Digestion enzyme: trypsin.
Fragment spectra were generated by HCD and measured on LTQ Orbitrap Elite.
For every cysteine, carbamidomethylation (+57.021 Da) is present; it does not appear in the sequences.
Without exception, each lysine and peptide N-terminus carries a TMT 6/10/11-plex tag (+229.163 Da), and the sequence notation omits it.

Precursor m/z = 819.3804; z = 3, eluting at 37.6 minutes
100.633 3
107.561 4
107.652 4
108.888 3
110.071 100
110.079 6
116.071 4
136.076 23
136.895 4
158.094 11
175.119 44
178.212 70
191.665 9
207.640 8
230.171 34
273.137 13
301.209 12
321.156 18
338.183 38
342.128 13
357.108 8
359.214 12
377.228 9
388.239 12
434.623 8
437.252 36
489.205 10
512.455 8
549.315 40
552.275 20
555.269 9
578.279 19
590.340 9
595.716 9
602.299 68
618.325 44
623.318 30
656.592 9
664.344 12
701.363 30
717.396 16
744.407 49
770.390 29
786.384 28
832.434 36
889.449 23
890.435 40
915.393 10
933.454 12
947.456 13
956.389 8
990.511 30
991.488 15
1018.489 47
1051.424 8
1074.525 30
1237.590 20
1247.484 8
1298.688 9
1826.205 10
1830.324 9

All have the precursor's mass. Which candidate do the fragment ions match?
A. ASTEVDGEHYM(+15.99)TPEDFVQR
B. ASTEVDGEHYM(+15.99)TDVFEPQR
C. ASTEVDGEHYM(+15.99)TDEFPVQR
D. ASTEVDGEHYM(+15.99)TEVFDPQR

Answer: A (ASTEVDGEHYM(+15.99)TPEDFVQR). Matched b and y fragment ions: 13 for A, 11 for B, 11 for C and 11 for D.

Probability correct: 0.99
Ions assigned: 110.071 [imm(H)], 136.076 [imm(Y)], 158.094 [y1-NH3], 175.119 [y1], 230.171 [tag ion], 301.209 [b1], 342.128 [internal PED], 388.239 [b2], 549.315 [y4], 578.279 [b9^2], 618.325 [b4], 664.344 [y5], 717.396 [b5], 832.434 [b6], 889.449 [b7], 890.435 [y7], 991.488 [y8], 1018.489 [b8], 1074.525 [y9-CH4SO], 1237.590 [y10-CH4SO]